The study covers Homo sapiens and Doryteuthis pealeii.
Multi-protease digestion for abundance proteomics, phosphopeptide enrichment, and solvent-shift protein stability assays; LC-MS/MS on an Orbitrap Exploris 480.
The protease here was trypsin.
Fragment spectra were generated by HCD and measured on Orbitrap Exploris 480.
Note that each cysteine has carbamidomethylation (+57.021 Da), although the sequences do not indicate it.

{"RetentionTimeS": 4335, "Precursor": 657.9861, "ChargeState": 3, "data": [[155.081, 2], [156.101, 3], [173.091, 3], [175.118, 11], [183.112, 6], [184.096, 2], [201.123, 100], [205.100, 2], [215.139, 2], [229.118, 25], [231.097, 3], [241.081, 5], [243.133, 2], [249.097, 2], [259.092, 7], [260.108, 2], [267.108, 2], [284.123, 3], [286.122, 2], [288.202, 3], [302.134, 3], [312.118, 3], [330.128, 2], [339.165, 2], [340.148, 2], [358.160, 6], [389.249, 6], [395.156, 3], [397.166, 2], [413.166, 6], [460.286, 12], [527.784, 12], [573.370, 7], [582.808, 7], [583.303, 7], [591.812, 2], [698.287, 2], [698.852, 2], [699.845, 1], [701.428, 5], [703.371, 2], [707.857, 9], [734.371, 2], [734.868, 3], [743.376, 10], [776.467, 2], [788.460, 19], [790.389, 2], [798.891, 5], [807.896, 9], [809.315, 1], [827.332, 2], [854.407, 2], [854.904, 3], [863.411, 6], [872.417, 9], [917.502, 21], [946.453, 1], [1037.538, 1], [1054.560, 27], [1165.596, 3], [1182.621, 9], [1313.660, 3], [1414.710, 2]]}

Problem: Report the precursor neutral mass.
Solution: Taking the proton mass 1.00728 off the m/z and then multiplying by 3 gives 1970.936 Da.

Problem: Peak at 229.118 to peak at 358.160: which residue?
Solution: Gap: 129.042 | Match: glutamate (E) | Residue mass: 129.043

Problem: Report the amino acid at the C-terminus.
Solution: R = arginine.

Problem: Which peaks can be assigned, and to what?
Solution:
y1 175.12
y2 288.20
y3 389.25
y4 460.29
y5 573.37
y6 701.43
y7 788.46
y8 917.50
y9 1054.56
y9++ 527.78
y10 1182.62
y10++ 591.81
y11 1313.66
y12 1414.71
y12++ 707.86
y13++ 743.38
y14++ 807.90
y15++ 872.42
b2 229.12
b3 358.16
y9-NH3 1037.54
y10-NH3 1165.60
y10-H2O++ 582.81
y10-NH3++ 583.30
y12-H2O++ 698.85
y13-H2O++ 734.37
y13-NH3++ 734.87
y14-H2O++ 798.89
y15-H2O++ 863.41
b3-H2O 340.15
a2 201.12
int(AT-H2O) 155.08
int(AT) 173.09
int(TL) 215.14
int(EE-CO) 231.10
int(EE-H2O) 241.08
int(LE) 243.13
int(HE-H2O) 249.10
int(EE) 259.09
int(MQ) 260.11
int(HE) 267.11
int(EAT-H2O) 284.12
int(EAT) 302.13
int(EEA-H2O) 312.12
int(EEA) 330.13
int(MQH) 397.17

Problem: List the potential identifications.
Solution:
  DLEEATMQHESQIATLR	0.99